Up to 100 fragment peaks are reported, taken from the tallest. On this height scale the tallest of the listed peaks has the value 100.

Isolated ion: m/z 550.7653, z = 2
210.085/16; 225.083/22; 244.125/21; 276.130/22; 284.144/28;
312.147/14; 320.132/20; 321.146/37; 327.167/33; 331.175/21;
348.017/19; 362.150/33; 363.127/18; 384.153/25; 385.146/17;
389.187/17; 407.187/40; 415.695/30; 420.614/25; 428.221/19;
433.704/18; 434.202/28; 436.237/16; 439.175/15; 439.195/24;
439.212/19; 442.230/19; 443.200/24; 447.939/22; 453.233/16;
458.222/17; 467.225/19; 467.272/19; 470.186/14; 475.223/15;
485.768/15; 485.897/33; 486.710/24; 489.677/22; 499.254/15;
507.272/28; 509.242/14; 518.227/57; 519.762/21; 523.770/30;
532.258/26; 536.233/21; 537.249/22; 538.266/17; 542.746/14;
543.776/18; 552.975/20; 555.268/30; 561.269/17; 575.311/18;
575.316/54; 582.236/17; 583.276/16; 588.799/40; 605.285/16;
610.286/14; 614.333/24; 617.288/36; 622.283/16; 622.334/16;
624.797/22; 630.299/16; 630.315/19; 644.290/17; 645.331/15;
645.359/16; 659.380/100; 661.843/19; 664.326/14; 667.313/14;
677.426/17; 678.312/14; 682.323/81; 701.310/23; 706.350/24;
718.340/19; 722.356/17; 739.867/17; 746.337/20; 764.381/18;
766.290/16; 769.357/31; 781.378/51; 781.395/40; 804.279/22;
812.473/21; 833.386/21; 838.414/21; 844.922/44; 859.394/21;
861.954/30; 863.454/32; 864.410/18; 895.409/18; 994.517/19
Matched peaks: none made
Call: unknown
Precursor neutral mass: 1099.516 Da

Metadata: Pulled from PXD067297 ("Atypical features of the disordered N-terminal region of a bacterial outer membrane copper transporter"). Source organism: Caulobacter vibrioides NA1000. The sample: strain: NA1000; medium: PYE. The protease here was trypsin. MS/MS acquired on timsTOF Pro.